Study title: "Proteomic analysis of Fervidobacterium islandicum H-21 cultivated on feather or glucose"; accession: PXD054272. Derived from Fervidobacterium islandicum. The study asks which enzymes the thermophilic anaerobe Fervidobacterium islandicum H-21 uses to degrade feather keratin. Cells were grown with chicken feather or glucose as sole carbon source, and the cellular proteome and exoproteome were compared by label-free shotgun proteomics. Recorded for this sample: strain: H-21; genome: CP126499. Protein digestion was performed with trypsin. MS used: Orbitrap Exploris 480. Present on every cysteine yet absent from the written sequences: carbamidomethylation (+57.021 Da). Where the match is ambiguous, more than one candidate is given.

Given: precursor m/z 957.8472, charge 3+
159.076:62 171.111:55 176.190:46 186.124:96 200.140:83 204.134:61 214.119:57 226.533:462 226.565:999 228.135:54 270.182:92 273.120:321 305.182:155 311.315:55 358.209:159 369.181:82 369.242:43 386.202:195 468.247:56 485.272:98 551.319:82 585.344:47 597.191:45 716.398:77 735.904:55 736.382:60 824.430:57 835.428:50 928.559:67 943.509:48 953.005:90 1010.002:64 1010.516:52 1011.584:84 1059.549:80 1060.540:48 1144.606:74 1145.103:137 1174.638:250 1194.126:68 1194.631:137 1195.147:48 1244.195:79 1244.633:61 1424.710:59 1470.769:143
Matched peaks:
- y2, 204.134
- y3, 305.182
- y5, 551.319
- y11, 1174.638
- y19++, 1010.002
- y20++, 1059.549
- y22++, 1144.606
- y23++, 1194.126
- b2, 159.076
- b3, 273.120
- b4, 386.202
- b5, 485.272
- y2-H2O, 186.124
- y18-H2O++, 943.509
- b4-NH3, 369.181
- b5-NH3, 468.247
- a4, 358.209
- internal-VVA, 270.182
- y22++ isotope, 1145.103
- y23++ isotope, 1194.631
Ranking:
1. SANIVVAVVDTGVSFTHPDLQGIFVTGK	fairly high
Monoisotopic mass: 2870.5178 Da | Error: +0.7 ppm | Bonds covered: 11 of 27 | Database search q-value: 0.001 | Protein: S8 family serine peptidase (NA23_05775, A0AAI8CLQ9) | Position in protein: 145-172 | Neutral mass: 2870.520 Da | Residues the ladder does not order: S1-A2, A7-V8, D10-H17, P18-I23, F24-V25, G27-K28